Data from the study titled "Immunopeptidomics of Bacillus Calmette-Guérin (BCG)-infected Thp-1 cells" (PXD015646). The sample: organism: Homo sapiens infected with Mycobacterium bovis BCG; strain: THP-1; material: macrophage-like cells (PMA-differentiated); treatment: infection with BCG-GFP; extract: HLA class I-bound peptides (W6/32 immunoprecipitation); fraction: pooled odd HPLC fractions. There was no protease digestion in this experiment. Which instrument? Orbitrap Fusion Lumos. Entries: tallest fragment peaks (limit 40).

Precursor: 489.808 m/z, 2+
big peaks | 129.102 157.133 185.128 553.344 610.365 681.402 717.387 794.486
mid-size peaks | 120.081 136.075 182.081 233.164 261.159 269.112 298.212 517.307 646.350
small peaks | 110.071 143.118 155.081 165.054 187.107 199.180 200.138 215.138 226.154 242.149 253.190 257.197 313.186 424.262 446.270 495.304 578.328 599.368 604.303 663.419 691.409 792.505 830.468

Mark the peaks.
int GP 155.081; a2 157.133; b2 185.128; y2 187.107; int LAG 242.149; b3 298.212; int GPLR 424.262; y5 553.344; y6 610.365; y7 681.402; b8 792.505; y8 794.486

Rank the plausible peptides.
ALLAGPLRPA
Assignment confidence: almost certain, 99%

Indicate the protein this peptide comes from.
Retrotransposon Gag-like protein 8A (RTL8A, Q9BWD3, Homo sapiens), residues 10 to 19.

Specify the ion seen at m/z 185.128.
For m/z 185.128, the assignment is b2: the first 2 residues (AL), charge 1+.

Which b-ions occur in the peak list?
b2, b3 and b8.

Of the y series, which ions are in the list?
y2, y5, y6, y7 and y8.